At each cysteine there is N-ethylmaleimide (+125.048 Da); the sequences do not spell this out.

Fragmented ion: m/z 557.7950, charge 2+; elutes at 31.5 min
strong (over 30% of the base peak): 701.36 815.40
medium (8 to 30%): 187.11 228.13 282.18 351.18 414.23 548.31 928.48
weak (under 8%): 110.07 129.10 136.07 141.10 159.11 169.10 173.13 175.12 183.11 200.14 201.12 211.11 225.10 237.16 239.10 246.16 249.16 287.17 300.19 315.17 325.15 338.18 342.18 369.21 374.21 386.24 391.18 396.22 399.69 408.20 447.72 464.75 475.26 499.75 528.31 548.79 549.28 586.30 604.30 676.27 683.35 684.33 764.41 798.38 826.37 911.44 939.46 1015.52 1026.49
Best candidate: VSLNPETQAR 99%
Mods: none
Formula: C46H79N15O17
Calculated mass: 1113.5778 Da
Mass error: -2.1 ppm
Explained intensity: 85%
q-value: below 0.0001
Observed mass: 1113.575 Da
Termini: one end was not made by the enzyme
Order not shown by the fragments: none
Assignments:
175.12	y(1)
246.16	y(2)
374.21	y(3)
475.26	y(4)
604.30	y(5)
701.36	y(6)
351.18	y(6)++
815.40	y(7)
408.20	y(7)++
928.48	y(8)
464.75	y(8)++
1015.52	y(9)
187.11	b(2)
300.19	b(3)
414.23	b(4)
586.30	y(5)-H2O
683.35	y(6)-H2O
684.33	y(6)-NH3
342.18	y(6)-H2O++
798.38	y(7)-NH3
399.69	y(7)-NH3++
499.75	y(9)-NH3++
169.10	b(2)-H2O
282.18	b(3)-H2O
396.22	b(4)-H2O
159.11	a(2)
386.24	a(4)
548.79	precursor-H2O++
549.28	precursor-NH3++
173.13	SL-CO internal
183.11	SL-H2O internal
200.14	LN-CO internal
201.12	SL internal
228.13	LN internal
315.17	SLN internal

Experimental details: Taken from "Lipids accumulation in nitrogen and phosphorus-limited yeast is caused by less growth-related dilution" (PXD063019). Species in the dataset: Yarrowia lipolytica and Rhodotorula toruloides. Sample details: strain: IFO0880; material: cells; method: label-free data-dependent acquisition, Orbitrap Fusion Lumos. Digestion enzyme: trypsin. Acquired with HCD fragmentation.